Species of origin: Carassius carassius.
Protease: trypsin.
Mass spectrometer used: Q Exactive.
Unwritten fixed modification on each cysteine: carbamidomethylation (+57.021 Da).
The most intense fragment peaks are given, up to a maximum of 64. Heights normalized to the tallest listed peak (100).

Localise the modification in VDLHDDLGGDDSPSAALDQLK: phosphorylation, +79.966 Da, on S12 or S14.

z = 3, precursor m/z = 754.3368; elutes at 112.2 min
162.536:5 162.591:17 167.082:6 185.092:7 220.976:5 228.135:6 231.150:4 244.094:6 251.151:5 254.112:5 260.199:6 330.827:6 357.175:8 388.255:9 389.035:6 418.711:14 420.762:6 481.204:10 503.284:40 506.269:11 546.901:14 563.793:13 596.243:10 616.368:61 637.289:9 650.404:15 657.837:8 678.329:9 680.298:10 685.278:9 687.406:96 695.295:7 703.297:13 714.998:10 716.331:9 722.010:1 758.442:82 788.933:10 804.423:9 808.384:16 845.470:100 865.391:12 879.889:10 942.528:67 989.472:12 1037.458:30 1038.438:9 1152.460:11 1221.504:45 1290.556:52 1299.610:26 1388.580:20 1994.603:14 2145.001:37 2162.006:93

S12 carries the modification: VDLHDDLGGDDS(+79.97)PSAALDQLK. Compatible with y8 at 845.470 and y9 at 942.528: S12. Not compatible: S14.

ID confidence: confident, 99%
Peak identities:
m/z 845.47: y8
m/z 687.41: y6
m/z 758.44: y7
m/z 942.53: y9
m/z 616.37: y5
m/z 1221.50: b12-H3PO4
m/z 503.28: y4
m/z 1037.46: b10
m/z 808.38: b7
m/z 703.30: b14-H3PO4 2+
m/z 563.79: y11-H3PO4 2+
m/z 865.39: b8
m/z 506.27: y10-H3PO4 2+
m/z 1152.46: b11
m/z 481.20: int. DLHD
m/z 678.33: y14-H3PO4 2+
m/z 388.26: y3
m/z 357.18: int. LDQ
m/z 695.30: b6
m/z 185.09: int. PS
m/z 228.14: int. LGG
m/z 244.09: int. DQ
m/z 167.08: int. PS-H2O
m/z 260.20: y2
m/z 251.15: int. LH